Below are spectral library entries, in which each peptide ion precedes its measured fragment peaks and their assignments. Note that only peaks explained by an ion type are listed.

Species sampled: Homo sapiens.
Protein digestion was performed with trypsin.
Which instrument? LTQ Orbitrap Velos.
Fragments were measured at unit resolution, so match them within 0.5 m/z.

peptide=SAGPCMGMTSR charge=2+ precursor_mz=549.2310
216.0 18 b3
363.1 51 y3
441.6 219 y8++
470.1 999 y9++
494.2 45 y4
505.6 44 y10++
529.1 99 b6-H2O
533.3 30 y5-H2O
540.2 327 prec-H2O++
682.2 40 y6
735.3 35 b8
785.2 24 y7
836.2 20 b9
882.3 76 y8
939.3 168 y9
Est. probability: 0.99